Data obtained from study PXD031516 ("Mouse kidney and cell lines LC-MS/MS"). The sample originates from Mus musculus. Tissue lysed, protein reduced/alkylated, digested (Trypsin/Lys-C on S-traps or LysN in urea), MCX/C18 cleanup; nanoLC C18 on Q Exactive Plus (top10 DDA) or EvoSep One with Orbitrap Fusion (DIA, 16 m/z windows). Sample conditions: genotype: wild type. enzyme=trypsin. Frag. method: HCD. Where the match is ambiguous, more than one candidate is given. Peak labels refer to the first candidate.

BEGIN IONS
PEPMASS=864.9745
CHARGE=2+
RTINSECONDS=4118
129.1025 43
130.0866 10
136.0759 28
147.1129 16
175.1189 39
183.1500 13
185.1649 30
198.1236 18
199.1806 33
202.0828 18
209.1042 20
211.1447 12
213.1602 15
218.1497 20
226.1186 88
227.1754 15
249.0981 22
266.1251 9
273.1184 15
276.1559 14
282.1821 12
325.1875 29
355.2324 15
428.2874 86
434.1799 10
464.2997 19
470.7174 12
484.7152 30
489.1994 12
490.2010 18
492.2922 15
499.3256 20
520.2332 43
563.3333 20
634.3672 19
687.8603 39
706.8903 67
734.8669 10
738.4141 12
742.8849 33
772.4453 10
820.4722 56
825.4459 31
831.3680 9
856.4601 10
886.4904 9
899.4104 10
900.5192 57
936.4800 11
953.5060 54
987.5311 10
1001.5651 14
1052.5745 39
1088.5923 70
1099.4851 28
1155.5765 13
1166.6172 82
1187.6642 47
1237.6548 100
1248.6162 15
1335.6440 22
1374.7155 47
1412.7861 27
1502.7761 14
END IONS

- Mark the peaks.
  136.0759 [immonium Y], 175.1189 [y1], 199.1806 [a2], 227.1754 [b2], 355.2324 [b3], 464.2997 [a4], 492.2922 [b4], 563.3333 [b5], 687.8603 [y12++], 738.4141 [y6], 742.8849 [y13-H2O++], 825.4459 [y7], 856.4601 [precursor-NH3++], 886.4904 [b8-H2O], 936.4800 [y8-NH3], 953.5060 [y8], 1052.5745 [y9], 1166.6172 [y10], 1237.6548 [y11], 1374.7155 [y12], 1502.7761 [y13]

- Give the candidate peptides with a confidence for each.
  LIQHANVQSYSSLIR
P(correct): 0.99

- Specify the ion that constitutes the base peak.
  The peak at m/z 1237.6548 is the ion y11, which here means the last 11 residues (ANVQSYSSLIR), charge 1+.

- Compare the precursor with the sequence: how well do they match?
  The error is +1.5 ppm relative to the theoretical m/z of 864.9732.

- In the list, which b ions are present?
  b2, b3, b4 and b5.

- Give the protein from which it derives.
  Syntaxin-binding protein 2 (Stxbp2, Q64324), residues 425 to 439.